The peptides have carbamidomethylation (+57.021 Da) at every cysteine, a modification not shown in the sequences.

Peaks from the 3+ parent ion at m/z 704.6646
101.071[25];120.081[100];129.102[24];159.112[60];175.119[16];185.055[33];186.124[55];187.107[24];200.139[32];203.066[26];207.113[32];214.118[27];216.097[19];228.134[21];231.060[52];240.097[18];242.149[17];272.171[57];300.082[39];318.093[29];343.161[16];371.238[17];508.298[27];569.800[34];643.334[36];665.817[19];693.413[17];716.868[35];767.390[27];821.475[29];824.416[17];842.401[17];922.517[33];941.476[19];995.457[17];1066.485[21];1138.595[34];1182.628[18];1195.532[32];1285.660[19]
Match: DDSFNTFFSETGAGKHVPR
How sure: 0.99
Could also be: nothing close
PTMs: none
Theoretical neutral mass: 2110.9708 Da
Explained intensity: 60%
Cleavages seen: 14 of 18
Observed mass: 2110.972 Da
Matched peaks: 120.081 = imm. F, 175.119 = y1, 186.124 = y3^2+, 203.066 = a2, 216.097 = internal NT, 231.060 = b2, 272.171 = y2, 300.082 = b3-18, 318.093 = b3, 371.238 = y3, 508.298 = y4, 569.800 = y11^2+, 643.334 = y12^2+, 693.413 = y6, 716.868 = y13^2+, 767.390 = y14^2+, 821.475 = y8, 824.416 = y15^2+, 922.517 = y9, 1138.595 = y11, 1285.660 = y12

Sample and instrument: Species: Homo sapiens. Conditions of this sample: material: ejaculated spermatozoa. The technique used to fragment the peptides was HCD.